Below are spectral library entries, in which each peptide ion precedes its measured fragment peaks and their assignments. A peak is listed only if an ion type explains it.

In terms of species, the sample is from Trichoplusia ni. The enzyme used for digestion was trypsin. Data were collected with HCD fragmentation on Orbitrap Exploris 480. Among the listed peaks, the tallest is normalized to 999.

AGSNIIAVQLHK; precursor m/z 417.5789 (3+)
```text
• 129.066 292 (b2)
• 129.102 129 (y1-H2O)
• 147.113 115 (y1)
• 200.139 198 (int NI-CO)
• 202.082 411 (int SN)
• 228.134 137 (int NI)
• 241.092 93 (int GSN-H2O)
• 251.150 122 (int LH)
• 259.103 280 (int GSN)
• 266.161 218 (y2-H2O)
• 284.172 506 (y2)
• 299.171 165 (int AVQ)
• 312.130 110 (b4-H2O)
• 315.166 116 (int SNI)
• 330.141 119 (b4)
• 348.214 82 (y6 2+)
• 372.188 131 (int GSNI)
• 379.209 76 (int QLH)
• 397.256 197 (y3)
• 412.255 87 (int NIIA)
• 415.229 155 (a5)
• 425.214 80 (b5-H2O)
• 426.197 103 (b5-NH3)
• 443.224 204 (b5)
• 507.304 111 (y4-H2O)
• 508.286 124 (y4-NH3)
• 525.313 229 (y4)
• 624.382 300 (y5)
• 695.420 999 (y6)
• 808.504 570 (y7)
• 921.584 86 (y8)
```
Estimated confidence: firm, 99%

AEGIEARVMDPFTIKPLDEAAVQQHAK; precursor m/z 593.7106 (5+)
```text
• 120.081 228 (Imm-F)
• 129.102 639 (y1-H2O)
• 143.118 418 (int GI-CO)
• 147.113 128 (y1)
• 171.113 131 (int GI)
• 173.092 999 (a2)
• 201.087 490 (b2)
• 218.149 105 (y2)
• 326.171 134 (int PLD)
• 355.208 186 (y3)
• 355.701 158 (y6 2+)
• 455.211 129 (int PLDE)
• 483.268 130 (y4)
• 611.326 419 (y5)
• 631.679 141 (y17 3+)
• 653.842 292 (y12 2+)
• 710.396 451 (y6)
• 717.891 150 (y13 2+)
• 774.438 113 (y14 2+)
• 781.433 360 (y7)
• 824.951 140 (y15 2+)
• 852.471 112 (y8)
• 1306.676 257 (y12)
```
Estimated confidence: firm, 99%

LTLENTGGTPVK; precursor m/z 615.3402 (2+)
```text
• 129.102 309 (y1-H2O)
• 130.086 177 (y1-NH3)
• 147.113 389 (y1)
• 187.144 999 (a2)
• 197.128 482 (b2-H2O)
• 215.139 827 (b2)
• 243.134 233 (int LE)
• 310.213 221 (b3-H2O)
• 343.234 721 (y3)
• 558.324 340 (y6)
• 659.372 277 (y7)
• 755.410 101 (y8-H2O)
• 756.387 92 (y8-NH3)
• 773.417 993 (y8)
• 884.449 207 (y9-H2O)
• 885.437 205 (y9-NH3)
• 902.459 918 (y9)
• 997.538 91 (y10-H2O)
• 1015.541 988 (y10)
• 1116.588 255 (y11)
```
Estimated confidence: firm, 99%

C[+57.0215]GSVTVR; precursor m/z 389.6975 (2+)
```text
• 133.043 848 (a1)
• 158.093 113 (y1-NH3)
• 175.119 518 (y1)
• 190.064 173 (a2)
• 218.059 123 (b2)
• 274.188 98 (y2)
• 305.091 188 (b3)
• 358.208 109 (y3-NH3)
• 375.235 999 (y3)
• 380.693 176 (p-H2O 2+)
• 474.304 440 (y4)
• 561.337 665 (y5)
• 600.349 146 (y6-H2O)
• 618.357 846 (y6)
```
Estimated confidence: firm, 99%